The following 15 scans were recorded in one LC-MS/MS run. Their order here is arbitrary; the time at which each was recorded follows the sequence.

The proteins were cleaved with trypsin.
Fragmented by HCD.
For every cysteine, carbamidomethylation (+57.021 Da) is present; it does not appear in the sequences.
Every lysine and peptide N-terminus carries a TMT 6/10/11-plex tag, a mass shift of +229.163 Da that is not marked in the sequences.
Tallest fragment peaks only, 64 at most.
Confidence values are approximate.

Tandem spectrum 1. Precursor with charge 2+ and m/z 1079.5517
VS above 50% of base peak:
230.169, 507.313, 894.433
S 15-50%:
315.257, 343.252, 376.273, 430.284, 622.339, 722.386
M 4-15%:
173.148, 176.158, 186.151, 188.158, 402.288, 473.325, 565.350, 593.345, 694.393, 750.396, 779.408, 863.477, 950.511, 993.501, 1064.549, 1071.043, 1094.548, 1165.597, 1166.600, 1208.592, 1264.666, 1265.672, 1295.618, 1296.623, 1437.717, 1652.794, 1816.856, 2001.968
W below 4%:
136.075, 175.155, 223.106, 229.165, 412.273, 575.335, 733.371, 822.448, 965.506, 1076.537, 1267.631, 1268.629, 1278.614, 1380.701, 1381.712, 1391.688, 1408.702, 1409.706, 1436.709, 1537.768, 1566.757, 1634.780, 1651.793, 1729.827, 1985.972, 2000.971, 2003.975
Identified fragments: immonium Y 136.08, tag ion 230.17, a1 315.26, b1 343.25, y1 376.27, a2 402.29, b2-H2O 412.27, b2 430.28, y2 507.31, a3 565.35, b3-H2O 575.34, b3 593.35, y3 622.34, a4 694.39, b4 722.39, y4-NH3 733.37, y4 750.40, b5 779.41, y5 863.48, b6 894.43, y6 950.51, a7 965.51, b7 993.50, y7 1064.55, precursor-NH3 2+ 1071.04, b8-H2O 1076.54, b8 1094.55, y8 1165.60, y8 M+1 1166.60, b9 1208.59, y9 1264.67, y9 M+1 1265.67, a10 1267.63, a10 M+1 1268.63, b10 1295.62, b10 M+1 1296.62, a11 1380.70, a11 M+1 1381.71, b11-NH3 1391.69, b11 1408.70, b11 M+1 1409.71, y11 1436.71, y11 M+1 1437.72, b13 1651.79
Call: LSYEGDVTNSLQDMK
Probability: 0.99
Other contenders: none found
Eluted at 21.1 min

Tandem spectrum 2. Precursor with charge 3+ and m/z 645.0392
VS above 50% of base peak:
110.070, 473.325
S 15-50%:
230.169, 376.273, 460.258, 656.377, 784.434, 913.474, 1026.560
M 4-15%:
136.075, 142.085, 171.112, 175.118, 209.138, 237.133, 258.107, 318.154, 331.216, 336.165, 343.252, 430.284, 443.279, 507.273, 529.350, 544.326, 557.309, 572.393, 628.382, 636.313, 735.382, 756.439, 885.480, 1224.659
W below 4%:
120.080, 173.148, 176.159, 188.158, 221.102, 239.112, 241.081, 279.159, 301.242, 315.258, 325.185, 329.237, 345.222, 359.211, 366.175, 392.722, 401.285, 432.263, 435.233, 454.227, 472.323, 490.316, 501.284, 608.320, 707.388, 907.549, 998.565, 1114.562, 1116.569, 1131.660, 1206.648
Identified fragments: immonium H 110.07, internal-HV-CO 209.14, internal-TH-H2O 221.10, tag ion 230.17, internal-HV 237.13, internal-TH 239.11, internal-QE 258.11, internal-PTH-H2O 318.15, internal-PVQ 325.19, b1 331.22, internal-PTH 336.17, y1 376.27, a2 432.26, internal-PTHV 435.23, internal-EPVQ 454.23, b2 460.26, y2 473.33, b3 557.31, y3 572.39, a4 628.38, b4 656.38, a5 756.44, b5 784.43, a6 885.48, y6 907.55, b6 913.47, a7 998.57, b7 1026.56, y8-H2O 1131.66, b9-H2O 1206.65, b9 1224.66
Call: TEPVQELPTHVPK
Probability: 0.99
Other contenders: none found
Eluted at 15.8 min

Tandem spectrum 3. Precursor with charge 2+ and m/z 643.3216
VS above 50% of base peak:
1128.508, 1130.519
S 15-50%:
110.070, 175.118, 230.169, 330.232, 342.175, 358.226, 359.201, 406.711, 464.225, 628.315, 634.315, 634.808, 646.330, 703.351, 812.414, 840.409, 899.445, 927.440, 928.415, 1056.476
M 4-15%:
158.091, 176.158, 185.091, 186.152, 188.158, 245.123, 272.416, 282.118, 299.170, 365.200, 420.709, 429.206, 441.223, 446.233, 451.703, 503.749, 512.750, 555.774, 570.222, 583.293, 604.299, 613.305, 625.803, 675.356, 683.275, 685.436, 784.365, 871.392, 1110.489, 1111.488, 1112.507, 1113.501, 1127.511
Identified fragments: immonium H 110.07, y1-NH3 158.09, y1 175.12, internal-SP 185.09, tag ion 230.17, y2-NH3 245.12, internal-SGH 282.12, a1 330.23, y3-NH3 342.18, b1 358.23, y3 359.20, b7 2+ 420.71, y4-NH3 429.21, y4 446.23, b8 2+ 464.23, b9-H2O 2+ 503.75, b9 2+ 512.75, y5 583.29, b5-H2O 628.32, precursor-H2O 2+ 634.32, precursor-NH3 2+ 634.81, b5 646.33, a6 675.36, b6 703.35, y8 784.37, a7 812.41, b7 840.41, y9 871.39, a8 899.45, b8 927.44, y10 928.42
Call: QGSGSGHSPSR
Probability: 0.99
Other contenders: none found
Eluted at 5.8 min

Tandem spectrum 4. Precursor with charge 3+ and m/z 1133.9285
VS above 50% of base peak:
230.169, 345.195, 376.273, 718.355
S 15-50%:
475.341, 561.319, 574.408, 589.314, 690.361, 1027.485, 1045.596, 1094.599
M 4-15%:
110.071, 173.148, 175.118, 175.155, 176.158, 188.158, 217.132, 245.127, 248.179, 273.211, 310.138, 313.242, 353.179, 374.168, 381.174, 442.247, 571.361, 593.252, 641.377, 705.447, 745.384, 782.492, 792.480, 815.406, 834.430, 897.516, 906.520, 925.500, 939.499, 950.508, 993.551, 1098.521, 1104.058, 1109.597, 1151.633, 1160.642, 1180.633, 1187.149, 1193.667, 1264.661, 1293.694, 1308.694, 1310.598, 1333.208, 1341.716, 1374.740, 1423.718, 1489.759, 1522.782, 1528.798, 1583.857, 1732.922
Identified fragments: internal-PF-CO 217.13, tag ion 230.17, internal-PF 245.13, internal-PPD 310.14, b1 345.20, internal-PFE 374.17, y1 376.27, internal-PPDA 381.17, b2 442.25, y2 475.34, a3 561.32, y3 574.41, b3 589.31, internal-PPDAPD 593.25, internal-APDK 641.38, a4 690.36, y4 705.45, b4 718.36, y5 792.48, b5 815.41, b11 2+ 834.43, y6 906.52, b13 2+ 939.50, y7 993.55, b7 1027.49, y15 2+ 1045.60, y8 1094.60, b8 1098.52, b16 2+ 1104.06, y17 2+ 1151.63, y18 2+ 1187.15, y9 1193.67, y10 1308.69, b10 1310.60, y21-NH3 2+ 1333.21, y21 2+ 1341.72, y11 1423.72, y12 1522.78, y14 1732.92
Call: DPFEPPDAPDKPIVDDVTSNSMVVK
Probability: 0.99
Other contenders: none found
Eluted at 23.1 min

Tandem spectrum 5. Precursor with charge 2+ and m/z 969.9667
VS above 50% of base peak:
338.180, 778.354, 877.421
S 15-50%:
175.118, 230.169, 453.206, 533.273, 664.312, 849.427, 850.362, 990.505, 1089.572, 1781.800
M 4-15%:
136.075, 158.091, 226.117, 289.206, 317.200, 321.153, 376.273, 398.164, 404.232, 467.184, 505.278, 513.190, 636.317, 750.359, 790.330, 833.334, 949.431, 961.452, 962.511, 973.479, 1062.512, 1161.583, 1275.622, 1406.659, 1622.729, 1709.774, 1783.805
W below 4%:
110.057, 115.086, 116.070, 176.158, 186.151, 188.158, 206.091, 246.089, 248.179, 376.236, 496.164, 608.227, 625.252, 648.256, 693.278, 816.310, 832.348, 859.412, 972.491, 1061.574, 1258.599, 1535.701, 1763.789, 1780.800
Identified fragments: immonium Y 136.08, y1-NH3 158.09, y1 175.12, internal-PQ 226.12, tag ion 230.17, internal-MN 246.09, a1 289.21, b1 317.20, y2-NH3 321.15, y2 338.18, a2 376.24, internal-PQGD 398.16, b2 404.23, y3 453.21, a3 505.28, internal-PQGDD 513.19, b3 533.27, y5-NH3 608.23, y5 625.25, a4 636.32, b4 664.31, a5 750.36, b5 778.35, y7-H2O 832.35, y7-NH3 833.33, a6 849.43, y7 850.36, b6-H2O 859.41, b6 877.42, y8 949.43, precursor-NH3 2+ 961.45, a7 962.51, b7-H2O 972.49, b7-NH3 973.48, b7 990.51, a8 1061.57, y9 1062.51, b8 1089.57, y10 1161.58, y11-NH3 1258.60, y11 1275.62, y12 1406.66, y13 1535.70, y14 1622.73
Call: SSEMNVLVPQGDDYR
Probability: 0.99
Other contenders: none found
Eluted at 18.0 min

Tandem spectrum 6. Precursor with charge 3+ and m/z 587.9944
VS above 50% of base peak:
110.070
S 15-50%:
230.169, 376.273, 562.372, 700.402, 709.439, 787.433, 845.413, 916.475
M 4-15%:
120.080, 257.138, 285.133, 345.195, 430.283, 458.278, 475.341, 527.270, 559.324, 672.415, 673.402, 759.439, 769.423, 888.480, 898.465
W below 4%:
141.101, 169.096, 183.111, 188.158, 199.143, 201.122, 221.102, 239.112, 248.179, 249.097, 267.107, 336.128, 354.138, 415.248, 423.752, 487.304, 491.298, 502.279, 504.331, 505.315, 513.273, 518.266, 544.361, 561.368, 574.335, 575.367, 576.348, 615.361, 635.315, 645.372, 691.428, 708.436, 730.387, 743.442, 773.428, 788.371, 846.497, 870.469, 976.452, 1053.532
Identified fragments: immonium H 110.07, immonium F 120.08, internal-LS-H2O 183.11, internal-LS 201.12, tag ion 230.17, internal-EH-CO 239.11, internal-EH-H2O 249.10, internal-HF-CO 257.14, internal-EH 267.11, internal-HF 285.13, internal-SEH-H2O 336.13, b1 345.20, internal-SEH 354.14, y1 376.27, y5 2+ 423.75, a2 430.28, b2 458.28, y2 475.34, b7-H2O 2+ 518.27, b7 2+ 527.27, y3-H2O 544.36, a3 559.32, y3 562.37, b9-H2O 2+ 635.32, y4-H2O 691.43, b4 700.40, y4 709.44, a5 759.44, b5-H2O 769.42, b5 787.43, y5 846.50, a6 888.48, b6-H2O 898.47, b6 916.48, b7 1053.53
Call: DIELSEHFSVK
Probability: 0.99
Other contenders: none found
Eluted at 18.6 min

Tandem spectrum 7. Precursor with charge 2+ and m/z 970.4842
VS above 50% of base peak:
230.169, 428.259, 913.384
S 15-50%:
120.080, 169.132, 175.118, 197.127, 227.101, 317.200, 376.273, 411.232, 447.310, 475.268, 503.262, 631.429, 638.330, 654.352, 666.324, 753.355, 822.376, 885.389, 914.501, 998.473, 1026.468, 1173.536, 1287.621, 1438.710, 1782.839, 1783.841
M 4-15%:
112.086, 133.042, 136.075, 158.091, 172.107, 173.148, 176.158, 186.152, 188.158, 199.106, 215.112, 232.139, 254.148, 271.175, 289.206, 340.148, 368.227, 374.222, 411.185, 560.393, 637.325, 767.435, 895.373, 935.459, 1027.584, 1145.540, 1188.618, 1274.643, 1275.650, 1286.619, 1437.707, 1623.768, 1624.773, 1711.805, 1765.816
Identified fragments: immonium R-NH3 112.09, immonium F 120.08, immonium C(cam) 133.04, immonium Y 136.08, y1-NH3 158.09, internal-PV-CO 169.13, y1 175.12, internal-PV 197.13, internal-PE-CO 199.11, y2-NH3 215.11, internal-PE 227.10, tag ion 230.17, y2 232.14, internal-PVG 254.15, a1 289.21, b1 317.20, b2 374.22, y4-NH3 411.23, y4 428.26, a3 475.27, b3 503.26, y6-NH3 637.33, a4 638.33, y6 654.35, b4 666.32, b5 753.36, y7 767.44, a6 885.39, b6-H2O 895.37, b6 913.38, y8 914.50, a7 998.47, b7 1026.47, y9 1027.58, a8 1145.54, b8 1173.54, y11 1274.64, y11 M+1 1275.65, b9 1286.62, b9 M+1 1287.62, y12 1437.71, y12 M+1 1438.71, y14 1623.77, y14 M+1 1624.77
Call: SGEYSCIFLPEPVGR
Probability: 0.99
Other contenders: none found
Eluted at 21.7 min

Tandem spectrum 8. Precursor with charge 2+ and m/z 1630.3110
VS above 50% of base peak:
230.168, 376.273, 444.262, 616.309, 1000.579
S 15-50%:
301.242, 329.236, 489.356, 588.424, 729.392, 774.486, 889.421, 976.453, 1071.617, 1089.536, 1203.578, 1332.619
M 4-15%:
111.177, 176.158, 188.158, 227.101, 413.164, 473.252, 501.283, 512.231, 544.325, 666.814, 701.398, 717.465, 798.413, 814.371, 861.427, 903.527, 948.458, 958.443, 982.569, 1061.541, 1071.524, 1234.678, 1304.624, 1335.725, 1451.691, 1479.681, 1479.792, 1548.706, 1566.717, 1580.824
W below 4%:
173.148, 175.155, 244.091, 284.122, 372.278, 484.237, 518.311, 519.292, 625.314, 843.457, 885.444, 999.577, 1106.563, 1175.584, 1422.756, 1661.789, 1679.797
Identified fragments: internal-PE 227.10, tag ion 230.17, internal-NE 244.09, internal-PEG 284.12, a1 301.24, b1 329.24, y1 376.27, internal-PEGE 413.16, b2 444.26, y2 489.36, b3 501.28, internal-PEGEV 512.23, y3 588.42, b4 616.31, internal-PEGEVL 625.31, a5 701.40, y4 717.47, b5 729.39, y5 774.49, a6 861.43, b6 889.42, y6 903.53, a7 948.46, b7-H2O 958.44, b7 976.45, y7-H2O 982.57, y7 1000.58, a8 1061.54, b8-H2O 1071.52, y8 1071.62, b8 1089.54, a9 1175.58, b9 1203.58, y9 1234.68, a10 1304.62, b10 1332.62, y10 1335.73, y11 1422.76, a11 1451.69, b11 1479.68, b12-H2O 1548.71, b12 1566.72, y13 1580.82, b13-H2O 1661.79, b13 1679.80
Call: VDGDICSLNEFSITGSTYAPEGEVLK
Probability: 0.99
Other contenders: none found
Eluted at 26.1 min

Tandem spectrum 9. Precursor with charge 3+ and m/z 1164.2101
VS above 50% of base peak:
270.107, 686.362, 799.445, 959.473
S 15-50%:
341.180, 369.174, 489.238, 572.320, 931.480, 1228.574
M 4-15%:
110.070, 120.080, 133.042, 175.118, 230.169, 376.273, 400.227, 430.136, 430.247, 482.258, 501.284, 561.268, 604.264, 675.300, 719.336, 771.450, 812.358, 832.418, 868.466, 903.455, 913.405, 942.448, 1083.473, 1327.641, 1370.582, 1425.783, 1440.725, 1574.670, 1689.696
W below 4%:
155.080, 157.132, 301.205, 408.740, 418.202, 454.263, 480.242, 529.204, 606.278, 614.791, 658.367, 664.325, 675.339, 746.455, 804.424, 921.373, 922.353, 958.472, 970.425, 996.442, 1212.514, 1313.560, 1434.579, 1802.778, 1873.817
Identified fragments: immonium H 110.07, immonium F 120.08, immonium C(cam) 133.04, internal-PG 155.08, y1 175.12, tag ion 230.17, internal-PGD 270.11, b1 301.21, internal-PGDV 369.17, y3 418.20, internal-CPGD 430.14, b2 430.25, internal-PGDVI 482.26, y4 489.24, b3 501.28, b4 572.32, y5 604.26, a5 658.37, y6 675.30, b5 686.36, a6 771.45, b6 799.45, y7 812.36, y8 913.41, a7 931.48, b7-NH3 942.45, b7 959.47, y9-CH4SO 996.44, y10-CH4SO 1083.47, y11-CH4SO 1212.51, b10 1228.57, y12-CH4SO 1313.56, b11 1327.64, y13-CH4SO 1370.58, y13 1434.58, b12 1440.73, y15-CH4SO 1574.67, y16-CH4SO 1689.70, y17-CH4SO 1802.78, y18-CH4SO 1873.82
Call: AEAANLCPGDVILAIDGFGTESM(ox)THADAQDR
Probability: 0.99
Other contenders: none found
Eluted at 27.8 min

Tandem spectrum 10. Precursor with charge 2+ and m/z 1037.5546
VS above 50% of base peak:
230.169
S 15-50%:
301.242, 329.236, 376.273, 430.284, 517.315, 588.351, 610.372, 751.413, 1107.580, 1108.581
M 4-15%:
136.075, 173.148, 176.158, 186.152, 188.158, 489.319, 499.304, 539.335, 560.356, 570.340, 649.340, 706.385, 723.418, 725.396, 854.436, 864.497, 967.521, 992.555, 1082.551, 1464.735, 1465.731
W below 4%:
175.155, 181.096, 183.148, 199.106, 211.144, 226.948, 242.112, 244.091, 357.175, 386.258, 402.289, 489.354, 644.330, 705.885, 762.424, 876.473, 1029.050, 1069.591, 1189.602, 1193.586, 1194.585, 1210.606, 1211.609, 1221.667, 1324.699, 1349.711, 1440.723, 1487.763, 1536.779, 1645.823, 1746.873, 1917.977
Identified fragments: immonium Y 136.08, tag ion 230.17, internal-QD 244.09, a1 301.24, b1 329.24, internal-LQD 357.18, y1 376.27, a2 402.29, b2 430.28, a3 489.32, b3-H2O 499.30, b3 517.32, y2 539.34, a4 560.36, b4-H2O 570.34, b4 588.35, y3 610.37, a5 723.42, y4 725.40, b5 751.41, y5 854.44, b6 864.50, y6 967.52, b7 992.56, y7 1082.55, b8 1107.58, b8 M+1 1108.58, y8-NH3 1193.59, y8-NH3 M+1 1194.59, y8 1210.61, y8 M+1 1211.61, b10 1349.71, b11 1464.74
Call: VTSAYLQDIEDAYK
Probability: 0.99
Other contenders: none found
Eluted at 23.9 min

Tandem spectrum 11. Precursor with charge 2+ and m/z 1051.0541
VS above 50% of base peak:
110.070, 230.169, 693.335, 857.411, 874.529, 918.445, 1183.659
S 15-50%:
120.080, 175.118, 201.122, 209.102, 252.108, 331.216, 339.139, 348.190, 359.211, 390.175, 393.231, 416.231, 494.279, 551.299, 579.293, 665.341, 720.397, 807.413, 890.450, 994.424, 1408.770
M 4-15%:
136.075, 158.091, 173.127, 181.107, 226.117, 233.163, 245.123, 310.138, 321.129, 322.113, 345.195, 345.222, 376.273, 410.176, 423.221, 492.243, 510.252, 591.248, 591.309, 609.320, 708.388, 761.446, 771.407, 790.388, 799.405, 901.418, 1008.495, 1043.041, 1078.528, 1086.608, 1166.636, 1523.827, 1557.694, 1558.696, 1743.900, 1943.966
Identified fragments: immonium Y 136.08, y1-NH3 158.09, internal-LS-CO 173.13, y1 175.12, internal-LS 201.12, internal-PQ 226.12, tag ion 230.17, y2-NH3 245.12, internal-PPD 310.14, a1 331.22, b1 359.21, b2 416.23, internal-PPDL 423.22, internal-PPDLS 510.25, a3 551.30, b3 579.29, internal-PPDLSV 609.32, a4 665.34, b4 693.34, y7 761.45, b5 790.39, y8 874.53, a6 890.45, b6-NH3 901.42, b6 918.45, y10 1086.61, y11-NH3 1166.64, y11 1183.66, y13 1408.77
Call: EGYNPQPPDLSVVTLSR
Probability: 0.99
Other contenders: none found
Eluted at 20.8 min

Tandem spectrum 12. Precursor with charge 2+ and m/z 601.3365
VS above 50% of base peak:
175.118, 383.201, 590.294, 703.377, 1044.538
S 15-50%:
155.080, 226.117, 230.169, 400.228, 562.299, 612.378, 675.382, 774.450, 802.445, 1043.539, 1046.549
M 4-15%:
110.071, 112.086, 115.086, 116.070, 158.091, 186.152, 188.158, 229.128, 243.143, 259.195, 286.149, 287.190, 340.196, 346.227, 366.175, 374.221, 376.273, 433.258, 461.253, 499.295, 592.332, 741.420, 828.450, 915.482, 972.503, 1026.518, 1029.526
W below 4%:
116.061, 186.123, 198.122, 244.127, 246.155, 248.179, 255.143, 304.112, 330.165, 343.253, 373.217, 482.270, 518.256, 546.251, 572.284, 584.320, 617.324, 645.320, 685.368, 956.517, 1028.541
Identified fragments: immonium R-NH3 112.09, internal-PG 155.08, y1-NH3 158.09, y1 175.12, internal-PGA 226.12, y2-NH3 229.13, tag ion 230.17, y2 246.16, a1 259.20, y3-NH3 286.15, b1 287.19, internal-SSE 304.11, internal-SEL 330.17, a2 346.23, b2 374.22, y4-NH3 383.20, y4 400.23, a3 433.26, b3 461.25, y5-NH3 482.27, y5 499.30, a4 562.30, b4-H2O 572.28, b4 590.29, precursor-H2O 2+ 592.33, y6 612.38, a5 675.38, b5-H2O 685.37, b5 703.38, y7 741.42, a6 774.45, b6 802.45, y8 828.45, y9 915.48, b8 956.52
Call: GSSELVPGAR
Probability: 0.99
Other contenders: none found
Eluted at 11.8 min

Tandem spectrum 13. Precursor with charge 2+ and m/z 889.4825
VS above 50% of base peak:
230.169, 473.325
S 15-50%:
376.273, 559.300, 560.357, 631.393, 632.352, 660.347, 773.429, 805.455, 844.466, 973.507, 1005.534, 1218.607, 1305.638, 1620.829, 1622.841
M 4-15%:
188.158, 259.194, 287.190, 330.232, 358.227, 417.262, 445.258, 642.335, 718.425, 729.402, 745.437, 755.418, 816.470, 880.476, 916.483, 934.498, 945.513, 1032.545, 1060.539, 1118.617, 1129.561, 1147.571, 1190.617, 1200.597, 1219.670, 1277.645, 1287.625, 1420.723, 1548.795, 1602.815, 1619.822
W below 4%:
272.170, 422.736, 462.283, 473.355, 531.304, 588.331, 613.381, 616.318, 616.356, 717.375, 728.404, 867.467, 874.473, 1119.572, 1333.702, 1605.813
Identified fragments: tag ion 230.17, a1 259.19, b1 287.19, a2 330.23, b2 358.23, y1 376.27, a3 417.26, b3 445.26, y2 473.33, a4 531.30, b4 559.30, y3 560.36, y4-H2O 613.38, y4 631.39, a5 632.35, b5-H2O 642.34, b5 660.35, y5 718.43, a6 745.44, b6-H2O 755.42, b6 773.43, y6 805.46, a7 816.47, b7 844.47, precursor-H2O 2+ 880.48, y7-H2O 916.48, y7 934.50, a8 945.51, b8 973.51, y8 1005.53, a9 1032.55, b9 1060.54, y9 1118.62, a10 1119.57, b10-H2O 1129.56, b10 1147.57, a11 1190.62, b11-H2O 1200.60, b11 1218.61, y10 1219.67, a12 1277.65, b12-H2O 1287.63, b12 1305.64, y11 1333.70
Call: GASNTLAESSASPK
Probability: 0.99
Other contenders: none found
Eluted at 11.8 min

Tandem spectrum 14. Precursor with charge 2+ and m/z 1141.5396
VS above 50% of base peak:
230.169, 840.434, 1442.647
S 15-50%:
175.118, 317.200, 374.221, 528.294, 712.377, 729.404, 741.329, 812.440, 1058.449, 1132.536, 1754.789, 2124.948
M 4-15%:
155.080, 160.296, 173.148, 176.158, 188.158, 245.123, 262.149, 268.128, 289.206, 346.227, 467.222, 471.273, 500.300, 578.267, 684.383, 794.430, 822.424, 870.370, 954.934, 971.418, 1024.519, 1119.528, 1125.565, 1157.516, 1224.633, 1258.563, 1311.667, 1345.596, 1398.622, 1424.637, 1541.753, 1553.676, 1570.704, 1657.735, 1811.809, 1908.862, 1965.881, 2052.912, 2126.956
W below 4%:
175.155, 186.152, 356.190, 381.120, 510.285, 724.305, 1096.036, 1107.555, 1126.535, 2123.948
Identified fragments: internal-GP 155.08, y1 175.12, tag ion 230.17, y2-NH3 245.12, y2 262.15, a1 289.21, b1 317.20, a2 346.23, b2 374.22, internal-YGC 381.12, internal-PGPSQ 467.22, b3 471.27, a4 500.30, b4-H2O 510.29, b4 528.29, y5 578.27, a6 684.38, b6 712.38, y6-NH3 724.31, y6 741.33, a7 812.44, b7-H2O 822.42, b7 840.43, y7 870.37, y18 2+ 954.93, y8 971.42, b9 1024.52, y9 1058.45, b10-H2O 1107.56, b10 1125.57, precursor-H2O 2+ 1132.54, y10 1157.52, b11 1224.63, y11 1258.56, b12 1311.67, y12 1345.60, y13-H2O 1424.64, y13 1442.65, b14 1541.75, y14-NH3 1553.68, y14 1570.70, y15 1657.74, y16 1754.79, y17 1811.81, y18 1908.86, y19 1965.88
Call: SGPGPSQPSTVSTEYGCVSR
Probability: 0.99
Other contenders: none found
Eluted at 13.2 min

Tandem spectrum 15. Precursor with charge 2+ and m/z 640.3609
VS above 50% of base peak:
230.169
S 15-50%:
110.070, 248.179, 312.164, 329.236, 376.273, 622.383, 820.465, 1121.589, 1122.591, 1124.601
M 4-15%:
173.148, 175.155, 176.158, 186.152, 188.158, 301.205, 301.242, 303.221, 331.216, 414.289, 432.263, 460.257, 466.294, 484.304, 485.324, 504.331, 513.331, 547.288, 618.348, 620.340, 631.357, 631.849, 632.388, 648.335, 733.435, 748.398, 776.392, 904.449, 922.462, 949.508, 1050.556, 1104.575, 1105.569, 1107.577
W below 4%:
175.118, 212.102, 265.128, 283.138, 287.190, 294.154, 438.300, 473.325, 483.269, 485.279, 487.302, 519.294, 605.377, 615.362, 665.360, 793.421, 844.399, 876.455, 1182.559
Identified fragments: tag ion 230.17, a1 303.22, b1 331.22, y1 376.27, a2 432.26, b2 460.26, y2-NH3 487.30, y2 504.33, a3 519.29, b3 547.29, y3-NH3 615.36, a4 620.34, precursor-H2O 2+ 631.36, precursor-NH3 2+ 631.85, y3 632.39, b4 648.34, y4 733.44, a5 748.40, b5 776.39, y5 820.47, a6 876.46, b6 904.45, y6 949.51
Call: TESTQQK
Probability: 0.99
Other contenders: none found
Eluted at 8.0 min